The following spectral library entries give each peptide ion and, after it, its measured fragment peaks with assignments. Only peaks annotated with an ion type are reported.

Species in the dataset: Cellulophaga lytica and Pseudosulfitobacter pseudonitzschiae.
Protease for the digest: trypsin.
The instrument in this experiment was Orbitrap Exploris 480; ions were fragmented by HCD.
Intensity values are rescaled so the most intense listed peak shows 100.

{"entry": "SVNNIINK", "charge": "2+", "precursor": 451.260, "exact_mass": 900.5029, "data": {"129.1023": [31, "y1-H2O+"], "130.0868": [4, "y1-NH3+"], "147.1127": [11, "y1+"], "159.1129": [100, "a2+"], "169.0970": [2, "b2-H2O+"], "187.1079": [28, "b2+"], "200.1394": [2, "internal NI-CO"], "214.1193": [2, "internal VN"], "228.1346": [4, "internal NI"], "229.0933": [14, "internal NN"], "243.1455": [2, "y2-H2O+"], "244.1307": [5, "y2-NH3+"], "261.1559": [22, "y2+"], "301.1528": [3, "b3+"], "342.1771": [20, "internal NNI"], "374.2401": [19, "y3+"], "398.1654": [2, "b4-NH3+"], "415.1953": [3, "b4+"], "455.2613": [6, "internal NNII"], "487.3233": [7, "y4+"], "584.3382": [3, "y5-NH3+"], "624.3416": [3, "b6-NH3+"], "698.3861": [11, "y6-NH3+"], "715.4108": [68, "y6+"]}}
Probability: 95%
Other contenders: VSNNIINK, 5%

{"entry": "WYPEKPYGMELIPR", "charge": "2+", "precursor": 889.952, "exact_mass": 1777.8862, "data": {"136.0759": [6, "immonium Y"], "159.0920": [3, "immonium W"], "175.1191": [3, "y1+"], "199.1077": [7, "internal PE-CO"], "227.1027": [23, "internal PE"], "240.1343": [7, "internal EK-H2O"], "255.1456": [2, "y2-NH3+"], "258.1458": [4, "internal EK"], "272.1719": [8, "y2+"], "322.1553": [30, "a2+"], "337.1845": [2, "internal PEK-H2O"], "350.1496": [8, "b2+"], "355.1979": [36, "internal PEK"], "498.3380": [3, "y4+"], "518.2636": [4, "internal YPEK"], "538.2839": [3, "y9++"], "602.3325": [18, "y10++"], "627.3832": [2, "y5+"], "666.8554": [2, "y11++"], "715.3791": [65, "y12++"], "758.4186": [2, "y6+"], "787.9129": [1, "y13-H2O++"], "796.9071": [9, "y13++"], "797.4139": [11, "y13++ 13C"], "815.4462": [7, "y7+"], "881.4462": [6, "parent-NH3++"], "978.5070": [5, "y8+"], "1075.5616": [100, "y9+"], "1203.6567": [9, "y10+"], "1332.6990": [4, "y11+"], "1429.7578": [31, "y12+"]}}
Probability: 99%

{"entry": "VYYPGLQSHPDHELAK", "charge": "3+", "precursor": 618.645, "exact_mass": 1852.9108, "data": {"101.0711": [3, "immonium Q"], "110.0712": [2, "immonium H"], "129.1024": [23, "y1-H2O+"], "130.0865": [5, "y1-NH3+"], "136.0758": [81, "immonium Y"], "147.1129": [13, "y1+"], "155.0818": [5, "internal PG"], "200.1402": [2, "y2-H2O+"], "218.1502": [9, "y2+"], "235.1444": [69, "a2+"], "263.1394": [46, "b2+"], "268.1652": [5, "internal PGL"], "331.2345": [7, "y3+"], "396.2252": [6, "internal PGLQ"], "405.2076": [3, "y7++"], "426.2044": [2, "b3+"], "431.2288": [2, "internal YPGL"], "460.2769": [4, "y4+"], "476.9135": [22, "y13+++"], "483.2588": [3, "internal PGLQS"], "531.2709": [3, "y14+++"], "572.7776": [2, "y10-NH3++"], "581.2869": [3, "y10++"], "597.3392": [12, "y5+"], "620.3162": [12, "internal PGLQSH"], "637.8264": [4, "y11++"], "663.3137": [4, "internal PDHELA"], "666.3395": [18, "y12++"], "705.8629": [9, "y13-H2O++"], "712.3625": [3, "y6+"], "714.8659": [100, "y13++"], "787.3950": [5, "y14-H2O++"], "796.3988": [33, "y14++"], "809.4166": [29, "y7+"], "877.9308": [4, "y15++"], "946.4791": [6, "y8+"], "1033.5083": [9, "y9+"], "1144.5413": [3, "y10-NH3+"], "1161.5670": [3, "y10+"], "1331.6687": [3, "y12+"], "1428.7245": [2, "y13+"]}}
Probability: 99%

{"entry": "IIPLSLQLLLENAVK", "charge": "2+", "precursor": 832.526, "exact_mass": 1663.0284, "data": {"183.1499": [36, "internal IP-CO"], "199.1812": [38, "a2+"], "211.1452": [23, "internal IP"], "227.1757": [19, "b2+"], "298.1729": [21, "internal PLS"], "431.2607": [16, "y4+"], "539.3213": [34, "internal PLSLQ"], "652.4055": [35, "internal PLSLQL"], "673.3791": [20, "y6+"], "719.4351": [100, "y13++"], "786.4684": [36, "y7+"], "899.5526": [37, "y8+"], "1027.6188": [37, "y9+"], "1140.6967": [21, "y10+"], "1227.7417": [73, "y11+"], "1437.8662": [51, "y13+"]}}
Probability: 99%

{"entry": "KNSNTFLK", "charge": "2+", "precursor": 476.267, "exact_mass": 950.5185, "data": {"101.1078": [9, "a1+"], "120.0809": [19, "immonium F"], "129.1024": [100, "y1-H2O+"], "130.0862": [24, "y1-NH3+"], "147.1127": [44, "y1+"], "226.1188": [5, "b2-NH3+"], "260.1964": [13, "y2+"], "330.1773": [4, "b3+"], "467.7548": [28, "parent-NH3++"], "527.2612": [5, "b5-H2O+"], "545.2681": [5, "b5+"], "674.3281": [5, "b6-H2O+"], "675.3135": [6, "b6-NH3+"], "692.3410": [9, "b6+"], "709.3889": [17, "y6+"], "805.4243": [23, "b7+"], "823.4312": [45, "y7+"]}}
Probability: 99%

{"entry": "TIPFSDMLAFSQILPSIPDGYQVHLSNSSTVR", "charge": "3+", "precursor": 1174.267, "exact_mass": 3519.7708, "data": {"120.0810": [4, "immonium F"], "175.1194": [6, "y1+"], "185.0924": [5, "internal PS"], "187.1439": [35, "a2+"], "215.1395": [9, "b2+"], "217.1327": [7, "internal PF-CO"], "245.1283": [4, "internal PF"], "298.1767": [10, "internal LPS"], "329.1822": [13, "internal SQI"], "447.1884": [24, "internal PFSD"], "510.2540": [6, "internal PSIPD"], "578.2317": [14, "internal PFSDM"], "691.3127": [19, "internal PFSDML"], "724.3670": [14, "y13++"], "750.3710": [21, "y7+"], "774.3550": [7, "b7-H2O+"], "830.4076": [73, "y15++"], "863.4529": [11, "y8+"], "970.4751": [5, "y18-NH3++"], "978.9932": [100, "y18++"], "1000.5159": [19, "y9+"], "1027.0226": [5, "y19-NH3++"], "1035.5437": [35, "y19++"], "1092.0812": [7, "y20++"], "1092.5823": [14, "y20++ 13C"], "1099.5868": [7, "y10+"], "1102.8917": [8, "y30+++"], "1199.6256": [16, "y22++"], "1227.6345": [7, "y11+"], "1273.1610": [12, "y23++"], "1308.6865": [14, "y24++"], "1430.7469": [5, "y26++"], "1433.7345": [6, "b13-H2O+"], "1447.7218": [9, "y13+"], "1653.8521": [7, "y30++"], "1659.8142": [31, "y15+"], "1956.9745": [9, "y18+"]}}
Probability: 99%